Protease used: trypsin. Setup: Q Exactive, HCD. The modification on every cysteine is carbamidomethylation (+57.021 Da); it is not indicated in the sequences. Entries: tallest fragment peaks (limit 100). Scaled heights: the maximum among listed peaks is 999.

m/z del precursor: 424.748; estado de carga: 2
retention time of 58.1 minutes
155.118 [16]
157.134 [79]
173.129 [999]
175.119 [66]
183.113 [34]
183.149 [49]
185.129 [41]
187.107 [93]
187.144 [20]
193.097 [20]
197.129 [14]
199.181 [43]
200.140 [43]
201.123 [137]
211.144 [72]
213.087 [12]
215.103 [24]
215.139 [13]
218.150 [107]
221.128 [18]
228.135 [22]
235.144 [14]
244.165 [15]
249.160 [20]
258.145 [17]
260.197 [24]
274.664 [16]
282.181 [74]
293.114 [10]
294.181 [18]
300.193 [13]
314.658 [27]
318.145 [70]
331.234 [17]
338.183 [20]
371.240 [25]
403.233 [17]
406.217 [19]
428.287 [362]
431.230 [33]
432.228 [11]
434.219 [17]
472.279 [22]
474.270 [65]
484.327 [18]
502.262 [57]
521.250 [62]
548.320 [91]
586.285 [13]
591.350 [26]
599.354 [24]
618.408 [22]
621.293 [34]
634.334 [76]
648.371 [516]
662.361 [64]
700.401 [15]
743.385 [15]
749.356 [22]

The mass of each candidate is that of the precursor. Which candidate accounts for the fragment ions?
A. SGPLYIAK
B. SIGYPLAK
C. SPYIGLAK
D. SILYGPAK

B, that is, SIGYPLAK. b and y ions matched: 2 for A, 7 for B, 2 for C and 3 for D.

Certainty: 99%
Assignments:
m/z 173.129: a2
m/z 648.371: y6
m/z 428.287: y4
m/z 201.123: b2
m/z 218.150: y2
m/z 157.134: int. LA-CO
m/z 282.181: int. PLA
m/z 211.144: int. PL
m/z 318.145: int. GYP
m/z 183.149: int. PL-CO
m/z 200.140: y2-H2O
m/z 185.129: int. LA
m/z 183.113: b2-H2O
m/z 431.230: int. IGYP
m/z 591.350: y5
m/z 258.145: b3
m/z 331.234: y3